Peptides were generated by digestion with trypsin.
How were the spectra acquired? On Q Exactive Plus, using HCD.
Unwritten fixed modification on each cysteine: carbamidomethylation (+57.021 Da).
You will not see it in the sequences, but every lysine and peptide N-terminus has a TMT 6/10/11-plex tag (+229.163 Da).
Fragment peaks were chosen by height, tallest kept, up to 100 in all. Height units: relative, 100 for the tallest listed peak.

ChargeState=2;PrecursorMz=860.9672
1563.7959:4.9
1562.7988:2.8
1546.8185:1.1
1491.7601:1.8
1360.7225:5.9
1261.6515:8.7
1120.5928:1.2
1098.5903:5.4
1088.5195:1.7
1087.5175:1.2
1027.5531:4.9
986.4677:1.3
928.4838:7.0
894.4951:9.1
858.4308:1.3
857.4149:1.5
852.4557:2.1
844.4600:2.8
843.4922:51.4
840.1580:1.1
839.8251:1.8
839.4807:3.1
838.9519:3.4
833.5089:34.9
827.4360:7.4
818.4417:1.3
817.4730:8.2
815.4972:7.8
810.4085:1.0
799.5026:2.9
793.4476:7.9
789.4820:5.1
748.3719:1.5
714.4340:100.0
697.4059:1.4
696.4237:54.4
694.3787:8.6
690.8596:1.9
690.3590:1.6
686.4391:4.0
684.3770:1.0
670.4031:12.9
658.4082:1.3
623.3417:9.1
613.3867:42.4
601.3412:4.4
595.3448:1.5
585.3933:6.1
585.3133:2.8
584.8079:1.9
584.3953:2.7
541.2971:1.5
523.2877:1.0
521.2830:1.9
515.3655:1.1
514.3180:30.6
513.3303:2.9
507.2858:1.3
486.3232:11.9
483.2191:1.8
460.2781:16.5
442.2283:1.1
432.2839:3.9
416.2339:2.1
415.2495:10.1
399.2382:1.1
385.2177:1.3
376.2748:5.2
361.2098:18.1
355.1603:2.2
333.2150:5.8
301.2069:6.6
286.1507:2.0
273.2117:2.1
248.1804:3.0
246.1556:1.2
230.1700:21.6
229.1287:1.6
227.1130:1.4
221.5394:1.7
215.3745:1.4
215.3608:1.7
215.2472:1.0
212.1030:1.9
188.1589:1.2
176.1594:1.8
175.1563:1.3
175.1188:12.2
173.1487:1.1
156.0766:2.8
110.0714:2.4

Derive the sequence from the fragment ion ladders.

The uncharged mass of the precursor at m/z 860.9672 (2+) is 1719.920 Da.

From the C-terminus, the y series, with water plus one proton (19.018) as its origin:
y1 175.1188: +156.1010 = R
y2 246.1556: +71.0368 = A
y ion 601.3412: +355.1856 = unidentified residues
y ion 827.4360: +226.0948 = a gap that fits E + P (order open)
y ion 928.4838: +101.0478 = T
y ion 1027.5531: +99.0693 = V
y ion 1098.5903: +71.0372 = A
y ion 1261.6515: +163.0612 = Y
y ion 1360.7225: +99.0710 = V
Subtract the last y ion from the whole peptide (MH+): 360.20 = M with the terminal +229.16

With a proton (1.007) as the starting point, the b ladder from the N-terminus reads:
b1 361.2098: +360.2025 = M with the terminal +229.16
b2 460.2781: +99.0683 = V
b3 623.3417: +163.0636 = Y
b4 694.3787: +71.0370 = A
b5 793.4476: +99.0689 = V
b6 894.4951: +101.0475 = T
b8 1120.5928: +226.0977 = a gap that fits E + P (order open)
b ion 1546.8185: +426.2257 = unidentified residues
End of the b ladder to MH+ - H2O: 156.10 = R

That gives MVYAVT{226.0977}{355.1856}AR; these steps do not settle the rest.

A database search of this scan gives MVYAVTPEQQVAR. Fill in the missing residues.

226.0977 Da is PE, whose residues add up to 226.095.
355.1856 Da is QQV, whose residues add up to 355.186.
Calculated mass 1719.918 Da; observed 1719.920 Da.

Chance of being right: 99%
Matched peaks:
  175.1188 y1
  229.1287 y2-17
  230.1700 whole tag
  246.1556 y2
  333.2150 a1
  355.1603 internal PEQ
  361.2098 b1
  432.2839 a2
  460.2781 b2
  483.2191 internal PEQQ
  595.3448 a3
  601.3412 y5
  623.3417 b3
  694.3787 b4
  793.4476 b5
  810.4085 y7-17
  827.4360 y7
  852.4557 precursor-17^2
  894.4951 b6
  928.4838 y8
  1027.5531 y9
  1098.5903 y10
  1120.5928 b8
  1261.6515 y11
  1360.7225 y12
  1546.8185 b12